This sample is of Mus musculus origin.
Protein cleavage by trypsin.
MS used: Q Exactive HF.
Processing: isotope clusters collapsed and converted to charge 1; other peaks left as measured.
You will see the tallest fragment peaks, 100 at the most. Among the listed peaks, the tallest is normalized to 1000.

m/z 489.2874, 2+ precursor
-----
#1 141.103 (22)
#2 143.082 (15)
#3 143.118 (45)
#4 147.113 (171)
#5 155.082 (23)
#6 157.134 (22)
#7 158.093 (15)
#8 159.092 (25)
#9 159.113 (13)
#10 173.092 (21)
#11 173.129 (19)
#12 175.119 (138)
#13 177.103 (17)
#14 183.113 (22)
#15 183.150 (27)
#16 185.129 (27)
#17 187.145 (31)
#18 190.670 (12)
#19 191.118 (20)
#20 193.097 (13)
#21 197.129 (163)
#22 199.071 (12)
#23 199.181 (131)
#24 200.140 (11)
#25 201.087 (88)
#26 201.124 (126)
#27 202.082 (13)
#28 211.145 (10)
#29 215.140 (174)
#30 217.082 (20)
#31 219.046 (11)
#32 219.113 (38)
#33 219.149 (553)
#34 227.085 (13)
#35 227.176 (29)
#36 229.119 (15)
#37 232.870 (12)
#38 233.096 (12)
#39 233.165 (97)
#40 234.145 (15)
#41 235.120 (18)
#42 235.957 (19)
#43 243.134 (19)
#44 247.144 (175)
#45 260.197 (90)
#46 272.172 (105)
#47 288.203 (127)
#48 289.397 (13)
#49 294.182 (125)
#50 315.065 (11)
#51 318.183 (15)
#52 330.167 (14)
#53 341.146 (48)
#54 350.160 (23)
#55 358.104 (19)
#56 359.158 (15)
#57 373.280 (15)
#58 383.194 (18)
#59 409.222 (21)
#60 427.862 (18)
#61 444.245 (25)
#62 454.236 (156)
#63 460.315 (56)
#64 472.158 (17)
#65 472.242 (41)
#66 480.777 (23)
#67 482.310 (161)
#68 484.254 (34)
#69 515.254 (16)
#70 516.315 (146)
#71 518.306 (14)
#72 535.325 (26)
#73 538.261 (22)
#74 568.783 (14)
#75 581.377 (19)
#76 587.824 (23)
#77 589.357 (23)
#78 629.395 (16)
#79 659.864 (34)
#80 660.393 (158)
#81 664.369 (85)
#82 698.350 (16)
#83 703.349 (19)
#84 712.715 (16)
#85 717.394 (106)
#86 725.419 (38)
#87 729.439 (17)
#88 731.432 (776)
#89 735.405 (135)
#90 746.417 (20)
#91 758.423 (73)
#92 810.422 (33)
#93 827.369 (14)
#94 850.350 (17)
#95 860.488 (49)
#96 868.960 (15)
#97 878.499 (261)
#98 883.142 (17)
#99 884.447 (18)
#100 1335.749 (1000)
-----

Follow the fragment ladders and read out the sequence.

The 2+ precursor ion, m/z 489.2874, has neutral mass 976.560 Da.

y series, reading in from the C-terminus, initial value water plus a proton (19.018):
y1 147.113: +128.095 = K
y2 260.197: +113.084 = L/I
y3 373.280: +113.083 = L/I
y4 460.315: +87.035 = S
y5 589.357: +129.042 = E
y6 660.393: +71.036 = A
y7 731.432: +71.039 = A
y8 878.499: +147.067 = F
From the final y ion to the full peptide (MH+): 99.07 = V

b ladder, starting at 1.007 for a proton, read from the N-terminus:
b2 247.144: +246.137 = possibly F + V
b3 318.183: +71.039 = A

Calculated mass 976.559 Da; matched peptide VFAAESIIK. The ladders do not distinguish L from I.

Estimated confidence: 0.99
Fragment ions: {"y7": 731.432, "a2": 219.149, "y8": 878.499, "b2": 247.144, "y1": 147.113, "y6": 660.393, "y2": 260.197, "y4": 460.315, "y8-H2O": 860.488, "y5": 589.357, "precursor-NH3^2": 480.777, "internal-AAES": 359.158, "y3": 373.280, "b3": 318.183, "internal-ESI": 330.167}